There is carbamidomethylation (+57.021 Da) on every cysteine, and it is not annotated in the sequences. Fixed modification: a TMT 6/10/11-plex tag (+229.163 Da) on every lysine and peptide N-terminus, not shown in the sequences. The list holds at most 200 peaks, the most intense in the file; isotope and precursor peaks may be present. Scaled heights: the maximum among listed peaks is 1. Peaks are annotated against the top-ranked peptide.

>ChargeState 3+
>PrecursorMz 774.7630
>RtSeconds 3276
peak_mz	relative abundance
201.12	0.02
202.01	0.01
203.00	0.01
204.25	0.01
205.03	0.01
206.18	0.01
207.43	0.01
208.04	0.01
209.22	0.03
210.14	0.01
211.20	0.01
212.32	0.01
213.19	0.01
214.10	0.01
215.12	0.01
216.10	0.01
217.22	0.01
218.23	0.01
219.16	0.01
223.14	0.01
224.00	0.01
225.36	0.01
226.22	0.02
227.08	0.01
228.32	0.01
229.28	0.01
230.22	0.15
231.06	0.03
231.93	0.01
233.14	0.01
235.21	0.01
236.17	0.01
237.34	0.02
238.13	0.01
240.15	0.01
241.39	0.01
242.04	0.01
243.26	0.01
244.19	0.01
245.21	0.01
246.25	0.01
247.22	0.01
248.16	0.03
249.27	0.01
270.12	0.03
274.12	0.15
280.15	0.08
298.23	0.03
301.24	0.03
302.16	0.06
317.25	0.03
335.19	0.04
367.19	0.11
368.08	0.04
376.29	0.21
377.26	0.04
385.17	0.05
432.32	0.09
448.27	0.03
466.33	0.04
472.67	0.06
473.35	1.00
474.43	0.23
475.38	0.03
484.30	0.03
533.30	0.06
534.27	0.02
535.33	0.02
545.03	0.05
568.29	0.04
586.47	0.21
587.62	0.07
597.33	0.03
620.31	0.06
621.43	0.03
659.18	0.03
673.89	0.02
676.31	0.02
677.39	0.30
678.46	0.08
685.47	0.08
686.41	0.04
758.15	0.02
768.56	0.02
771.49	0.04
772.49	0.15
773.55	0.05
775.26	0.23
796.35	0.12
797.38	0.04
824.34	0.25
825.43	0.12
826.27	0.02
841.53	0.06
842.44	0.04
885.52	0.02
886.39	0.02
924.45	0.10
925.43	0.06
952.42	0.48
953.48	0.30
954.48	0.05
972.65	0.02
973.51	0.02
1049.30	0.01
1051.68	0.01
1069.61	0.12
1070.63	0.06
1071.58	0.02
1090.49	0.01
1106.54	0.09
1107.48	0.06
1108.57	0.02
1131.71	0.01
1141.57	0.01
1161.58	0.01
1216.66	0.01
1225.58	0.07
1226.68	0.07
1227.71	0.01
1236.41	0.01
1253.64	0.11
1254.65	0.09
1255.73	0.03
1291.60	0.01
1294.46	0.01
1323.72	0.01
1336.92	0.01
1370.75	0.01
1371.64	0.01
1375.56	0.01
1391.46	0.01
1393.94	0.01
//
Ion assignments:
376.29  y1
473.35  y2
586.47  y3
685.47  y4
772.49  y5
885.52  y6
972.65  y7
1069.61  y8
317.25  b1
432.32  b2
533.30  b3
620.31  b4
677.39  b5
824.34  b6
952.42  b7
1106.54  b9
1253.64  b10
796.35  a6
924.45  a7
377.26  y1+i
474.43  y2+i
534.27  b3+i
587.62  y3+i
621.43  b4+i
678.46  b5+i
686.41  y4+i
773.55  y5+i
825.43  b6+i
953.48  b7+i
1070.63  y8+i
1107.48  b9+i
1254.65  b10+i
Putative IDs:
1. SDTSGFQPGFPSLSVLPK	almost certain
Formula: C101[13C]8H170N22[15N]2O31 | Precursor error: -0.1 ppm | Share of listed intensity explained: 65% | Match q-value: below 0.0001 | Observed mass: 2321.267 Da | Residues whose order the peaks leave open: P8-G9

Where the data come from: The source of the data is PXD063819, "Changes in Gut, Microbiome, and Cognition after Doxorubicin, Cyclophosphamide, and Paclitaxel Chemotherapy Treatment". Sample source (organism): Mus musculus. Enzyme: trypsin. Acquisition was done on Orbitrap Eclipse. The fragment scans are low resolution (about ±0.5 m/z).